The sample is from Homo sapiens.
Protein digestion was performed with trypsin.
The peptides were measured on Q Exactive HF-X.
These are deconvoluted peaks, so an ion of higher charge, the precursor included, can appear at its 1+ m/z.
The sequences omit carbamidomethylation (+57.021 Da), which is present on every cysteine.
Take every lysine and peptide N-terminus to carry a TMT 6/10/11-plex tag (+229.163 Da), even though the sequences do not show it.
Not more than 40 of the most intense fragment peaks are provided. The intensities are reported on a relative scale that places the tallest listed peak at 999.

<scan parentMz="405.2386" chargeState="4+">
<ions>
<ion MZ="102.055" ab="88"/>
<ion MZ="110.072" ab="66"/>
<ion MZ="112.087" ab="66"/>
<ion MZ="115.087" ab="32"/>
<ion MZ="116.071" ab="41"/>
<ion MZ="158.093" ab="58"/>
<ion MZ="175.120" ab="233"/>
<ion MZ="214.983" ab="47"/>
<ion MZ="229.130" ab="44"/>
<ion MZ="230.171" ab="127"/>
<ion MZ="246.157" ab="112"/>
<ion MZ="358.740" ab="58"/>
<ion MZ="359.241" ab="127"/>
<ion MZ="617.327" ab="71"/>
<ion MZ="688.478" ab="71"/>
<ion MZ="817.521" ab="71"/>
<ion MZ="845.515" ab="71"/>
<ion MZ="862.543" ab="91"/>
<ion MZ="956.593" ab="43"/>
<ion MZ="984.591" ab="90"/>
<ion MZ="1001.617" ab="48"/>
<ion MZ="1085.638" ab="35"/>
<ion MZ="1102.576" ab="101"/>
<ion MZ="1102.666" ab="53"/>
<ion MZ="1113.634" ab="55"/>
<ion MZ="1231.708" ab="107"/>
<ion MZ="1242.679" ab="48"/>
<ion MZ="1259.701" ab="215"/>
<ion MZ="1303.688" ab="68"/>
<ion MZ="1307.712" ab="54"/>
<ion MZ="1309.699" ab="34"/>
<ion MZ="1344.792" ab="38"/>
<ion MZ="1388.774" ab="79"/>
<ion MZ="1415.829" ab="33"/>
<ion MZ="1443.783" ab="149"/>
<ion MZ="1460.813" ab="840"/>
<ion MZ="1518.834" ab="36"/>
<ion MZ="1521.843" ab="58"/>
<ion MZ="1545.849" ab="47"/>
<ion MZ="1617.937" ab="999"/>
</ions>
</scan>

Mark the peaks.
m/z 175.120: y1 +R
m/z 246.157: y2 +A
m/z 359.241: y3 +I
m/z 617.327: y5 +EE
m/z 358.740: b2 2+ +EK
m/z 845.515: b3 +E
m/z 1001.617: b4 +R
m/z 1259.701: b6 +EE
m/z 158.093: y1-NH3
m/z 229.130: y2-NH3
m/z 984.591: b4-NH3
m/z 1113.634: b5-NH3
m/z 1242.679: b6-NH3
m/z 688.478: a2
m/z 817.521: a3
m/z 1231.708: a6
m/z 1617.937: parent
m/z 102.055: imm. E
m/z 112.087: imm. R-NH3
m/z 230.171: tag ion

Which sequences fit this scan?
EKEREEIAR
Assignment confidence: 0.99
Alternatives: none in contention

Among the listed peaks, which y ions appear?
y1, y2, y3 and y5.

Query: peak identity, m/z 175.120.
mz=175.120; ion=y1; description=the last residue (R), charge 1+

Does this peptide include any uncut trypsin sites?
missed=2; after K2 and R4.

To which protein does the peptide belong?
Nuclear receptor coactivator 5 (NCOA5, Q9HCD5), residues 303 to 311.